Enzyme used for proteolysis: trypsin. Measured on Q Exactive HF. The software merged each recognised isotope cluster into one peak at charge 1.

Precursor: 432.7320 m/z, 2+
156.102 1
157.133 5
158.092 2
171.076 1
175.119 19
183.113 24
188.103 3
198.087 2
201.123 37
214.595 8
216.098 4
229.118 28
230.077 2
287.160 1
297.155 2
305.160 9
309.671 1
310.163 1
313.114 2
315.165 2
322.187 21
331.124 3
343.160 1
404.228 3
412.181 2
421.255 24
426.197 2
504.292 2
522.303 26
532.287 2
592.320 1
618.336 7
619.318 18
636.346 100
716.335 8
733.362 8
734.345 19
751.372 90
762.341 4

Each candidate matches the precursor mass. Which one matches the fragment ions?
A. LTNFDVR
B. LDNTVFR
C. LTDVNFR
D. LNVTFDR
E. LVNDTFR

B, peptide LDNTVFR. How many b and y ions does each candidate match? 2 for A, 8 for B, 3 for C, 2 for D and 3 for E.

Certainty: almost certain, 99%
What each peak is: 158.092: y1-17, 175.119: y1, 188.103: int(NT-28), 198.087: int(NT-18), 201.123: a2, 216.098: int(NT), 229.118: b2, 230.077: int(DN), 305.160: y2-17, 309.671: y5-18(2+), 310.163: y5-17(2+), 313.114: int(DNT-18), 315.165: a3, 322.187: y2, 331.124: int(DNT), 343.160: b3, 404.228: y3-17, 421.255: y3, 426.197: b4-18, 504.292: y4-18, 522.303: y4, 618.336: y5-18, 619.318: y5-17, 636.346: y5, 733.362: y6-18, 734.345: y6-17, 751.372: y6